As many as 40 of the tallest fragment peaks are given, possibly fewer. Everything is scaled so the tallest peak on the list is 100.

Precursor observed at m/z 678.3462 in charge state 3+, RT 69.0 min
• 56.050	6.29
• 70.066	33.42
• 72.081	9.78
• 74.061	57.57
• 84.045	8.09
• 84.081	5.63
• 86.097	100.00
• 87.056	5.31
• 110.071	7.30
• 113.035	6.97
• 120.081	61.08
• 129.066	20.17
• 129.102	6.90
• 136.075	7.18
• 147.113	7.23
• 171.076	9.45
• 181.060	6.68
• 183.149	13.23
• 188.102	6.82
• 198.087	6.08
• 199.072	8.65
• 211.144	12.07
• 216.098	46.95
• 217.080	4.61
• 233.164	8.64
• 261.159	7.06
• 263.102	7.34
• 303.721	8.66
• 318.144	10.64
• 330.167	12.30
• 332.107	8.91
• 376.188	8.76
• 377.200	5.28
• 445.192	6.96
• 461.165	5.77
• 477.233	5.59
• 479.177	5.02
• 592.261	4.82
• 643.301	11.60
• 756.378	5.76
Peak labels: 147.11 (y1 +K); 74.06 (y1++); 377.20 (y3 +TE); 643.30 (y5 +HE); 756.38 (y6 +I); 216.10 (b2 +TN); 129.10 (y1-H2O); 198.09 (b2-H2O); 199.07 (b2-NH3); 461.17 (b4-NH3); 188.10 (a2); 183.15 (int(LP-CO)); 211.14 (int(LP)); 217.08 (int(DT)); 233.16 (int(LF-CO)); 261.16 (int(LF)); 263.10 (int(FD)); 330.17 (int(TDL)); 332.11 (int(DTD)); 376.19 (int(DLF)); 445.19 (int(DTDL)); 477.23 (int(TDLF)); 479.18 (int(FDTD)); 70.07 (imm P); 84.05 (imm E-H2O); 84.08 (imm K-NH3); 86.10 (imm L/I); 87.06 (imm N); 110.07 (imm H); 120.08 (imm F)
ID: TNFDTDLFLPIIHETEK - 90%
Mods: none
Theoretical neutral mass: 2032.0153 Da
Matched intensity: 84%
Bonds covered: 5 of 16
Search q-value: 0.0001
Protein: Alanine--tRNA ligase (alaS, A0ABM9MYZ5)
Species: Fructobacillus tropaeoli

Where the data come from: The sample was sourced from Fructobacillus tropaeoli. Recorded for this sample: strain: CRL 2034; material: cell-free extract; medium: MRSf; time: 24 h growth; extract: size-exclusion chromatography selenium peak fraction, trypsin digest. enzyme=trypsin. The instrument was Q Exactive HF, and the fragmentation method was HCD.